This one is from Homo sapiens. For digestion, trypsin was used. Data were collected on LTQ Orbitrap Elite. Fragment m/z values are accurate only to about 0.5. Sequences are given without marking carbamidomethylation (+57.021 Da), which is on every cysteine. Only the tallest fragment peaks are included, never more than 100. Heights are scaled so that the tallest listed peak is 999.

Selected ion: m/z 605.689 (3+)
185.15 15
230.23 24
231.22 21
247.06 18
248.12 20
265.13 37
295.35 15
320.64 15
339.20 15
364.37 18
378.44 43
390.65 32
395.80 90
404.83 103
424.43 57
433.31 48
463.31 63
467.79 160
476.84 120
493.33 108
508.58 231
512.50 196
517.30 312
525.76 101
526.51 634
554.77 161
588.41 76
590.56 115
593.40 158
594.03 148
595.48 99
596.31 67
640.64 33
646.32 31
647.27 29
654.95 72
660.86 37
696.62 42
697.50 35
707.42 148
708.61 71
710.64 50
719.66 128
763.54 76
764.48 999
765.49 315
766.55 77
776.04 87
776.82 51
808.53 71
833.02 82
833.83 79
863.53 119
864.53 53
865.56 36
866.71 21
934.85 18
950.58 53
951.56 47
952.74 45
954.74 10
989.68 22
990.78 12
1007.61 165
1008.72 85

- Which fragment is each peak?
  265.13: y2; 378.44: y3; 707.42: y6; 764.48: y7; 863.53: y8; 950.58: y9; 1007.61: y10; 696.62: y14++; 295.35: b2; 808.53: b7; 404.83: b7++; 433.31: b8++; 476.84: b9++; 526.51: b10++; 554.77: b11++; 654.95: b13++; 719.66: b14++; 776.04: b15++; 833.02: b16++; 517.30: b10-H2O++; 493.33: a4; 595.48: b12-H2O++ or y12-H2O++; 708.61: y6 M+1; 765.49: y7 M+1; 864.53: y8 M+1; 1008.72: y10 M+1

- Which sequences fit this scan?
  R(+6.02)K(+4.03)EPSSLGSVGVTEINK(+4.03)
How sure: firm, 99%

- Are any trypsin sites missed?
  None present.